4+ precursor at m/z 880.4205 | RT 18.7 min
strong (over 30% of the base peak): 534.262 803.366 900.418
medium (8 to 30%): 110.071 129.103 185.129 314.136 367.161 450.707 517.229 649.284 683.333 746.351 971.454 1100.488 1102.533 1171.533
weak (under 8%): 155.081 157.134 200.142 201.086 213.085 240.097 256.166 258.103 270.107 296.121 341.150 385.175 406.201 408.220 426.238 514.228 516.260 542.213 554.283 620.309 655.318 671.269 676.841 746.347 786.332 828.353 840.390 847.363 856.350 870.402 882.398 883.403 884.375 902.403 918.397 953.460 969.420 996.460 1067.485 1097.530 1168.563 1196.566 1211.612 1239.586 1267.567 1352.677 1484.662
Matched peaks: 406.201 = y4 | 534.262 = y5 | 649.284 = y6 | 746.347 = y7 | 803.366 = y8 | 900.418 = y9 | 450.707 = y9++ | 971.454 = y10 | 1100.488 = y11 | 1171.533 = y12 | 1484.662 = y15 | 185.129 = b2 | 256.166 = b3 | 1102.533 = b11 | 1239.586 = b12 | 620.309 = b12++ | 1352.677 = b13 | 676.841 = b13++ | 516.260 = y5-H2O | 517.229 = y5-NH3 | 786.332 = y8-NH3 | 882.398 = y9-H2O | 883.403 = y9-NH3 | 953.460 = y10-H2O | 157.134 = a2 | 155.081 = int. PG | 201.086 = int. EA | 213.085 = int. PD | 270.107 = int. GPD | 314.136 = int. EPS | 367.161 = int. PGPD | 683.333 = int. PAKEQE | 110.071 = imm(H)
Peptide: IAAKGQETSTDHLPAKEQEPSEAEAPGPDQGSSR [90%]
Modifications: none | Formula: C145H232N44O58 | Calculated monoisotopic mass: 3517.6557 Da | Precursor error: -0.8 ppm | Share of listed intensity explained: 73% | Bond coverage: 15 of 33 | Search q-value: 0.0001 | Protein: Uncharacterized protein (U3KPB9) | Organism: Oryctolagus cuniculus | Order not shown by the fragments: I1-A2, K4-D11, P14-E19, P20-E22, G31-R34

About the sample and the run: The material is from Oryctolagus cuniculus. The sample was digested using trypsin. These spectra were measured on TripleTOF 5600.